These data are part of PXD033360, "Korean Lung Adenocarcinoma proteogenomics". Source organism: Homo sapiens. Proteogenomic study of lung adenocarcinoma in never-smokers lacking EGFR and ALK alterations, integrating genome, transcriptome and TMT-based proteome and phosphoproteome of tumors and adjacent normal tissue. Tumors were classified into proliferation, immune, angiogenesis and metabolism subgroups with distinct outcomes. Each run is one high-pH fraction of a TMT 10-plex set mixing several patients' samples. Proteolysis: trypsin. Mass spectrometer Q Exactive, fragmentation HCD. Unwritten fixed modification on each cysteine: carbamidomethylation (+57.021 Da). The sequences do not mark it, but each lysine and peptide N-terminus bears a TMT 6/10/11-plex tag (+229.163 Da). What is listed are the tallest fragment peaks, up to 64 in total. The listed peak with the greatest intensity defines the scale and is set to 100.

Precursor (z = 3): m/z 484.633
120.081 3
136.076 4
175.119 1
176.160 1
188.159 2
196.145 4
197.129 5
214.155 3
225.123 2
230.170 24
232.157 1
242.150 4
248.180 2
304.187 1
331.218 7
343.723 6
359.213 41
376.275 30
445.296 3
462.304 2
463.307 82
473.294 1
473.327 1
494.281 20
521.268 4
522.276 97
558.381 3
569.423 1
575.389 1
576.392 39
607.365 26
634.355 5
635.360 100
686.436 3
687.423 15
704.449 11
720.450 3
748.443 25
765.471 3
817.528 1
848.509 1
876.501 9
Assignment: EYIIQLSK
ID confidence: very high, 99%
Other contenders: -
Formula: C62[13C]8H116N12[15N]2O18 | Bond coverage: 7 of 7 | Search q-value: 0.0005 | Source protein: Tumor necrosis factor alpha-induced protein 2 (TNFAIP2, Q03169) | Residues: 528-535 | Organism: Homo sapiens | Observed mass: 1450.877 Da | Residues whose order the peaks leave open: none
Peak annotations: y1 376.275, y2 463.307, y2^2 232.157, y3 576.392, y4 704.449, y5 817.528, b1 359.213, b2 522.276, b3 635.360, b4 748.443, b5 876.501, y2-H2O 445.296, y3-H2O 558.381, y4-H2O 686.436, y4-NH3 687.423, y4-H2O^2 343.723, a1 331.218, a2 494.281, a3 607.365, a4 720.450, a5 848.509, internal IQ-CO 214.155, internal IQ 242.150, imm. Y 136.076, whole tag 230.170